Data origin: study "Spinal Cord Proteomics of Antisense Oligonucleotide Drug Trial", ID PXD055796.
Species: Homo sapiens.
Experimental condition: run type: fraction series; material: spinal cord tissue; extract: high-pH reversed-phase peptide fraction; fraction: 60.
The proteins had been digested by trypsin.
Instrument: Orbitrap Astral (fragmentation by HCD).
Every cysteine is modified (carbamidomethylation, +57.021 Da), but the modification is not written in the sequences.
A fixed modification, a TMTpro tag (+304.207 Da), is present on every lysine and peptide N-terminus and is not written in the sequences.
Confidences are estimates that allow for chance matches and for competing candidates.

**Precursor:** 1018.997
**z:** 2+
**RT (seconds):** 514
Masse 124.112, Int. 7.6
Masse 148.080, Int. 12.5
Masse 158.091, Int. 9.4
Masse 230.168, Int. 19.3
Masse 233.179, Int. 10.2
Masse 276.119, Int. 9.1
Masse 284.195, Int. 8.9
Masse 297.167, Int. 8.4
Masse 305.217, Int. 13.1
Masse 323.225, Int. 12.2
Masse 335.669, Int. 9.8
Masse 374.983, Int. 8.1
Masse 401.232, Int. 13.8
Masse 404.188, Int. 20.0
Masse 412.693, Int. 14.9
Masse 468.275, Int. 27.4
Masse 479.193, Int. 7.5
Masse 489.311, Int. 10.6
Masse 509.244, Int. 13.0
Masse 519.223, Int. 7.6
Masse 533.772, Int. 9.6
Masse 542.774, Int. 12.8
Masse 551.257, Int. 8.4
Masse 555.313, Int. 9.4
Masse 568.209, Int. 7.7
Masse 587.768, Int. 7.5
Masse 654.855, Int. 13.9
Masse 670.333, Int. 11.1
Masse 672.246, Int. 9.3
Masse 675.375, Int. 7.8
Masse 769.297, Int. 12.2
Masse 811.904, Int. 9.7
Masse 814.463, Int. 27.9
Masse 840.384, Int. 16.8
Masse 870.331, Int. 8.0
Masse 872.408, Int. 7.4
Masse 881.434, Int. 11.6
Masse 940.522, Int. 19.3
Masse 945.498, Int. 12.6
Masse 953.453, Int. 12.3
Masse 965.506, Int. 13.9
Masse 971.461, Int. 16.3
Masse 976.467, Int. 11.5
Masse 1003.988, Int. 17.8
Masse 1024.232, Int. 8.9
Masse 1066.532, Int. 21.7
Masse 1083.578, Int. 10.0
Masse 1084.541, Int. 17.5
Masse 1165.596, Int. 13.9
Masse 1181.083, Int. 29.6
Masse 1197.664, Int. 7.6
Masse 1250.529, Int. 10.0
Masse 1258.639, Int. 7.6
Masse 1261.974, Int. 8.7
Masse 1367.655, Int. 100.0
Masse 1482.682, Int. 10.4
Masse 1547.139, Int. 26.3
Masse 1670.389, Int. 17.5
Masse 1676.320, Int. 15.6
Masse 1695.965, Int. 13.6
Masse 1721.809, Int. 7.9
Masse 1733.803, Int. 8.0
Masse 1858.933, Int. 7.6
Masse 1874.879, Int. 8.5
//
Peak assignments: 953.453 (y8), 1066.532 (y9 +I), 533.772 (y9 2+), 1165.596 (y10 +V), 1367.655 (y12 +SD), 1482.682 (y13 +N(+0.98)), 468.275 (b1 +Y), 555.313 (b2 +S), 670.333 (b3 +N(+0.98)), 971.461 (b6 +SDV), 1084.541 (b7 +I), 158.091 (y1-NH3)
Possible sequences:
* YSN(+0.98)SDVIIYVGCGER (0.99)
Cleavages seen: 6 of 14 | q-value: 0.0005 | Source protein: V-type proton ATPase catalytic subunit A (ATP6V1A, P38606) | Protein positions: 266-280 | Species: Homo sapiens